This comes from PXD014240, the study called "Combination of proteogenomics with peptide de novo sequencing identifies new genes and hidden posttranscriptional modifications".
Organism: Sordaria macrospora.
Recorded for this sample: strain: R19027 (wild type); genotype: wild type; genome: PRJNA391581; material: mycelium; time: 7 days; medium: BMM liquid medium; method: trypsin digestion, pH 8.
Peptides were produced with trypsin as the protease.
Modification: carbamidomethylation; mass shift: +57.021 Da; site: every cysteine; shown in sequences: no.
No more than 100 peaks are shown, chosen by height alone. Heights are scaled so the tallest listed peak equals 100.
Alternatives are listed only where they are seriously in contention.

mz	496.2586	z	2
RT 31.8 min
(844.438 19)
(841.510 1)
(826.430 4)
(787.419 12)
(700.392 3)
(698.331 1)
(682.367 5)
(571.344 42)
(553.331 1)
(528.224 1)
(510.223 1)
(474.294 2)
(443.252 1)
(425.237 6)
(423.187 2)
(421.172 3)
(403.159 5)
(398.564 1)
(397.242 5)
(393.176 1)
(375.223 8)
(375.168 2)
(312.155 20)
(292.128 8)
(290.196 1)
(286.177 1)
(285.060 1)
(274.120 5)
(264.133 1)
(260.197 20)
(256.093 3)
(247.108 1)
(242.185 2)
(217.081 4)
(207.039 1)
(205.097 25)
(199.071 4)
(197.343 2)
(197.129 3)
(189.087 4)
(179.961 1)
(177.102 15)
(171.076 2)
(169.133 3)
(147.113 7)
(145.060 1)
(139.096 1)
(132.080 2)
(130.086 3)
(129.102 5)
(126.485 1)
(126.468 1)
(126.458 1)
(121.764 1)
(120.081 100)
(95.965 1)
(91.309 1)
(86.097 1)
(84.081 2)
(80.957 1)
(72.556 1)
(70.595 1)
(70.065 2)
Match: FGSEPVDLK
Match confidence: 0.99
Chemical formula: C45H70N10O15; Theoretical neutral mass: 990.5022 Da; Error: +0.4 ppm; Bonds covered: 8 of 8; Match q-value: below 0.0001; Species: Sordaria macrospora; Measured neutral mass: 990.503 Da; Peptide ends: one end was not made by the enzyme; Stretches of unproven order: none
Ions assigned: 147.11 -> y1; 260.20 -> y2; 375.22 -> y3; 474.29 -> y4; 571.34 -> y5; 286.18 -> y5^2; 700.39 -> y6; 787.42 -> y7; 844.44 -> y8; 205.10 -> b2; 292.13 -> b3; 421.17 -> b4; 129.10 -> y1-18; 130.09 -> y1-17; 242.19 -> y2-18; 553.33 -> y5-18; 826.43 -> y8-18; 274.12 -> b3-18; 403.16 -> b4-18; 177.10 -> a2; 264.13 -> a3; 393.18 -> a4; 145.06 -> GS internal; 169.13 -> PV-28 internal; 189.09 -> SE-28 internal; 197.13 -> PV internal; 199.07 -> SE-18 internal; 217.08 -> SE internal; 312.16 -> PVD internal; 425.24 -> PVDL internal; 70.07 -> immonium P; 84.08 -> immonium K-17; 86.10 -> immonium L/I; 120.08 -> immonium F